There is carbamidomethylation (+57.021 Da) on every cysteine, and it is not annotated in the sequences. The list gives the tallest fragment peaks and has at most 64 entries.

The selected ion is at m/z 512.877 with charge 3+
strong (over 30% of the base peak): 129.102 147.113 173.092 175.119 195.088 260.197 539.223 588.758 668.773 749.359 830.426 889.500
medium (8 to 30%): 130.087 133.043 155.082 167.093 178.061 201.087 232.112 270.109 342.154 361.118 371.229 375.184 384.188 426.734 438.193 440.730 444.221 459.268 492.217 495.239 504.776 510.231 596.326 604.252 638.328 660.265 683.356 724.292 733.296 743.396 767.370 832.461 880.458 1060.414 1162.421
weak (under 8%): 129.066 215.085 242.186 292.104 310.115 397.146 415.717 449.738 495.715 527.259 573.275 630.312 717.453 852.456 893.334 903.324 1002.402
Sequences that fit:
* AECVSDRDCPGDR, high
Molecular formula: C57H93N21O25S2
Calculated monoisotopic mass: 1535.6093 Da
Cleavages seen: 8 of 12
Order not fixed by the main ion series: S5-D6, R7-D8, P10-D12
Peak assignments: y11++ (668.773), y9++ (539.223), a2 (173.092), y10++ (588.758), y1 (175.119), Imm-C(cam) (133.043), y12++ (733.296), b2 (201.087), y7++ (438.193), y5 (604.252), y4 (444.221), y12-H2O++ (724.292), y11-NH3++ (660.265), y9-NH3 (1060.414), b3 (361.118), internal-PGD (270.109)
Probable co-eluting peptide: HGDSLKEIK (2+, m/z 513.78): y1 (147.113), b2 (195.088), y2 (260.197), b3 (310.115), b4 (397.146), b5 (510.231), b6 (638.328), y6 (717.453), b7 (767.370), b8 (880.458), y8 (889.500)

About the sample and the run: The peptides come from proteins digested with trypsin. For these measurements the instrument was Q Exactive HF.